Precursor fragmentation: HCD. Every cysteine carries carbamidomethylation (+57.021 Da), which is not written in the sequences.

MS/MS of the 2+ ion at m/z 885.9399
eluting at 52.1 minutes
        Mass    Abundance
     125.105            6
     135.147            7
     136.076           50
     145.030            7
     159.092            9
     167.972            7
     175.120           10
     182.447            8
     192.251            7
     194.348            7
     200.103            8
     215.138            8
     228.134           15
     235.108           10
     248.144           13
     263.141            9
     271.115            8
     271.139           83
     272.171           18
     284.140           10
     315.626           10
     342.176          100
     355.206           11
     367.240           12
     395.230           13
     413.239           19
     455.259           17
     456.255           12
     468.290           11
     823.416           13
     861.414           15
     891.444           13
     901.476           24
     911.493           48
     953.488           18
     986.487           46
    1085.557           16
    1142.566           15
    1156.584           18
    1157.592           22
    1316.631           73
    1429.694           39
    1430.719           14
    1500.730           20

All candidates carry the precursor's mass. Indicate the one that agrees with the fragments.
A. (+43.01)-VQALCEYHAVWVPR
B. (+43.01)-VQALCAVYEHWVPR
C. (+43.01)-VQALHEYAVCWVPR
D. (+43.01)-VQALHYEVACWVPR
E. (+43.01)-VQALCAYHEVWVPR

Answer B: (+43.01)-VQALCAVYEHWVPR. In terms of matched b and y ions, the counts are 9 for A, 12 for B, 8 for C, 8 for D and 10 for E.

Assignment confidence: very strong, 99%
Marked peaks: 175.120 y1 | 272.171 y2 | 823.416 y6 | 986.487 y7 | 1085.557 y8 | 1156.584 y9 | 1316.631 y10 | 1429.694 y11 | 1500.730 y12 | 271.139 b2 | 342.176 b3 | 455.259 b4 | 200.103 int QA | 136.076 Y immonium | 159.092 W immonium | 1157.592 y9 M+1